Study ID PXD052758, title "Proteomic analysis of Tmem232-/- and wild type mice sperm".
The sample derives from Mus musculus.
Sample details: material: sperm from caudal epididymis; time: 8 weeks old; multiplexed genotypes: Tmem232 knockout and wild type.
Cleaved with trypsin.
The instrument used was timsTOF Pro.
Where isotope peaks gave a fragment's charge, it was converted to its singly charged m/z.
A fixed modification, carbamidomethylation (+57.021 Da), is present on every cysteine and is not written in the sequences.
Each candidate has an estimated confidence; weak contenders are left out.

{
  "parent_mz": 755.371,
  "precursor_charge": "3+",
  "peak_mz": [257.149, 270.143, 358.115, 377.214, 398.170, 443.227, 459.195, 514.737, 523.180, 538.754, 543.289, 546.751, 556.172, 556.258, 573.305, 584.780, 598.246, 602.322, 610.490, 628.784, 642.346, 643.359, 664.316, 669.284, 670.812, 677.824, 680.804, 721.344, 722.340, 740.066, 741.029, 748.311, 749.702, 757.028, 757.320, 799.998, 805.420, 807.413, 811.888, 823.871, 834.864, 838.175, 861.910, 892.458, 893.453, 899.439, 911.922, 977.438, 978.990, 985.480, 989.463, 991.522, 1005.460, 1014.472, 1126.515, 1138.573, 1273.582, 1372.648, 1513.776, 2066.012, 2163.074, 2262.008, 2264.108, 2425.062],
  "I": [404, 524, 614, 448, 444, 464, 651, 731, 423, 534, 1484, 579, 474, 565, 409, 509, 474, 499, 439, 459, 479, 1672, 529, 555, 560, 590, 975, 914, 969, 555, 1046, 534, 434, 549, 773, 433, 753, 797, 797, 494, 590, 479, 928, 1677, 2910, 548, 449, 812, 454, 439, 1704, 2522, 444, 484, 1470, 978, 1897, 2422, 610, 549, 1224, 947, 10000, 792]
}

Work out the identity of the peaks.
precursor at 2264.108 | y9 at 991.522 | b12 at 1372.648 | b11 at 1273.582 | b9 at 989.463 | y8 at 892.458 | y5 at 543.289 | b10 at 1126.515 | y19 at 2163.074 | y10 at 1138.573 | b13-H2O 2+ at 721.344 | b14 2+ at 811.888 | y7 at 805.420 | b12-H2O 2+ at 677.824 | y18 at 2066.012 | b3 at 270.143 | y6 at 642.346 | b11-NH3 2+ at 628.784 | precursor-NH3 3+ at 749.702

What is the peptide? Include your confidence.
TPAKEEDAFHFVSYVPVN[Deamidated]GR
Conf.: 85%
Alternatives: something else (prob. 15%)

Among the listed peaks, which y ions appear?
y5, y6, y7, y8, y9, y10, y18 and y19.